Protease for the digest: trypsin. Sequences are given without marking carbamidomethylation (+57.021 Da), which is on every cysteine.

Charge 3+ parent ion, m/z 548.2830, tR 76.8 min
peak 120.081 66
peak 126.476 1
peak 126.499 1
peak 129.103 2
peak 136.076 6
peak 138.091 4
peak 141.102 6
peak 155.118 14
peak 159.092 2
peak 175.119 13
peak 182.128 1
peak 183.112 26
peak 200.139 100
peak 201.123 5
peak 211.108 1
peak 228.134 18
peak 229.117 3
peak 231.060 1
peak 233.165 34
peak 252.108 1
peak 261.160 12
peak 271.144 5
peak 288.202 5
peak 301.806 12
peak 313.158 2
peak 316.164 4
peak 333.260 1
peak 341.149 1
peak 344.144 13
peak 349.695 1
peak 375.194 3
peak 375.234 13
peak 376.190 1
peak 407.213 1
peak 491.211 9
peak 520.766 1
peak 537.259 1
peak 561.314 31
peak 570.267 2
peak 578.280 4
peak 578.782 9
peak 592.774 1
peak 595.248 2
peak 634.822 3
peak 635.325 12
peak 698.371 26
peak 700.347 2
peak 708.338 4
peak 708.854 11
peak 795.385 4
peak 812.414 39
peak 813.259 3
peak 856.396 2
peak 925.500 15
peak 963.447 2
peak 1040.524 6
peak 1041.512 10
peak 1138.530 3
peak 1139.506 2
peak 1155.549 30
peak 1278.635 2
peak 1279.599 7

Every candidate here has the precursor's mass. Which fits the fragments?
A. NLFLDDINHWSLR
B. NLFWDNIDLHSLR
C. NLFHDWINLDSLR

A
b and y ions matched in the spectrum: 13 for A, 5 for B and 5 for C.

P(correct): 99%
Labelled peaks: [(120.081, "immonium F"), (159.092, "immonium W"), (175.119, "y1"), (183.112, "int SL-18"), (200.139, "a2"), (201.123, "int SL"), (211.108, "b2-17"), (228.134, "b2"), (229.117, "int LD"), (231.060, "int DD"), (233.165, "int LF-28"), (252.108, "int NH"), (261.160, "int LF"), (288.202, "y2"), (344.144, "int LDD"), (375.234, "y3"), (491.211, "int FLDD"), (520.766, "y8^2+"), (561.314, "y4"), (578.280, "y9^2+"), (634.822, "y10^2+"), (698.371, "y5"), (795.385, "y6-17"), (812.414, "y6"), (925.500, "y7"), (1040.524, "y8"), (1138.530, "y9-17"), (1155.549, "y9")]